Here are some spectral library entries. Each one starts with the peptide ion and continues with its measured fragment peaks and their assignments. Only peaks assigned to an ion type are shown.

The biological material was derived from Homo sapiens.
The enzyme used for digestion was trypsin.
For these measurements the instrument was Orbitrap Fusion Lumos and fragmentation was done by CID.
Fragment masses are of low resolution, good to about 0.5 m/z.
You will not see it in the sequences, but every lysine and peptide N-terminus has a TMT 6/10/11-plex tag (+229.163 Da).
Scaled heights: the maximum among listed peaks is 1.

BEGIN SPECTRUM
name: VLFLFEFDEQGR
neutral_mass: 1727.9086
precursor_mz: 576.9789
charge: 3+
232.10/0.154 "y2"
360.15/0.152 "y3"
360.96/0.031 "y3 iso1"
376.22/0.386 "y6^2"
425.38/0.632 "b5^2"
440.59/0.127 "y7^2"
489.15/0.283 "y4"
489.96/0.806 "b6^2"
514.36/0.336 "y8^2"
563.47/0.757 "b7^2"
587.22/0.056 "y5-NH3"
589.40/0.152 "b3"
590.43/0.041 "b3 iso1"
604.27/0.695 "y5"
605.21/0.172 "y5 iso1"
620.93/0.100 "b8^2"
685.47/0.219 "b9^2"
702.44/1.000 "b4"
703.44/0.312 "b4 iso1"
751.31/0.725 "y6"
752.30/0.274 "y6 iso1"
849.53/0.405 "b5"
850.50/0.183 "b5 iso1"
862.29/0.065 "y7-H2O"
863.25/0.029 "y7-H2O iso1"
880.35/0.265 "y7"
881.26/0.115 "y7 iso1"
978.52/0.563 "b6"
979.48/0.299 "b6 iso1"
1125.60/0.065 "b7"
END SPECTRUM
Estimated probability: 99%

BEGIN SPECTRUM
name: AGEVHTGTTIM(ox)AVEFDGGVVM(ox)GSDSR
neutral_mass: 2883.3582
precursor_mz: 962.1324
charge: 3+
487.26/0.093 "b3"
521.21/0.140 "y5"
542.49/0.080 "b9^2"
598.86/0.109 "b10^2"
668.28/0.262 "y6"
669.38/0.083 "y6 iso1"
672.38/0.352 "b11^2"
708.05/0.780 "b12^2"
723.38/0.107 "b5"
748.60/0.091 "b13-H2O^2"
757.56/0.839 "b13^2"
767.37/0.374 "y7"
768.34/0.118 "y7 iso1"
813.09/0.102 "b14-H2O^2"
822.14/1.000 "b14^2"
866.38/0.116 "y8"
881.59/0.130 "b7"
886.45/0.113 "b15-H2O^2"
895.43/0.249 "b15^2"
923.60/0.365 "y9"
953.00/0.246 "b16^2"
980.46/0.517 "y10"
1010.22/0.298 "b18^2"
1031.42/0.072 "y20^2"
1059.75/0.842 "b19^2"
1081.73/0.070 "y21^2"
1095.38/0.399 "y11"
1096.37/0.166 "y11 iso1"
1100.24/0.089 "b20-H2O^2"
1109.31/0.601 "b20^2"
1178.53/0.079 "b10-H2O"
1182.84/0.450 "b21^2"
1199.95/0.078 "y23^2"
1211.19/0.089 "b22^2"
1242.57/0.419 "y12"
1243.60/0.209 "y12 iso1"
1312.37/0.374 "b24^2"
1353.68/0.071 "y13-H2O"
1355.93/0.109 "b25^2"
1371.58/0.473 "y13"
1372.59/0.265 "y13 iso1"
1470.60/0.138 "y14"
1471.68/0.113 "y14 iso1"
1541.64/0.107 "y15"
1542.67/0.093 "y15 iso1"
1688.71/0.090 "y16"
END SPECTRUM
Estimated probability: 99%